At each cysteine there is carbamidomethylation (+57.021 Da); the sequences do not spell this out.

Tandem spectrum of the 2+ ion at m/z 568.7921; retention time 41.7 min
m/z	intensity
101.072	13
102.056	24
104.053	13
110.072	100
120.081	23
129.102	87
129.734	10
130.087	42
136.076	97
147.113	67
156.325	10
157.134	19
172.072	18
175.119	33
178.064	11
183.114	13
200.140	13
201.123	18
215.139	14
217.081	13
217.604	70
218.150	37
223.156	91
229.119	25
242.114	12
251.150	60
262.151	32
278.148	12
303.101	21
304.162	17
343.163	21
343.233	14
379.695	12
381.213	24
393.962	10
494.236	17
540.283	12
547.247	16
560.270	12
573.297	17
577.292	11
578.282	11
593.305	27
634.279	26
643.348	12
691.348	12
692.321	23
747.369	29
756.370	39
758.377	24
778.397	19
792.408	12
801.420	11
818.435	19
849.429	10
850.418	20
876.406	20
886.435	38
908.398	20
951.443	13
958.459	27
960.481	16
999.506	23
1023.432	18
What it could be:
* HINEVYYAK	secure
Calculated mass: 1135.5662 Da
Mass error: +3.0 ppm
Share of listed intensity explained: 52%
Bonds covered: 7 of 8
Measured neutral mass: 1135.570 Da
Stretches of unproven order: N3-E4
Assignments:
E immonium: 102.056
H immonium: 110.072
y1-H2O: 129.102
y1-NH3: 130.087
Y immonium: 136.076
y1: 147.113
y2-H2O: 200.140
y2-NH3: 201.123
y2: 218.150
a2: 223.156
internal-EV: 229.119
b2: 251.150
internal-NEV: 343.163
y3: 381.213
b4: 494.236
b5: 593.305
y5: 643.348
b6: 756.370
y7: 886.435
y8: 999.506

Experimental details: This one is from Homo sapiens. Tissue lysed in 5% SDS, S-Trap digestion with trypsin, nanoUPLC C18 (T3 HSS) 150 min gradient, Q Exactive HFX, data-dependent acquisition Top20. Experimental condition: material: brain tissue; clinical group: idiopathic Parkinson's disease. Digest: trypsin. Fragmented using HCD.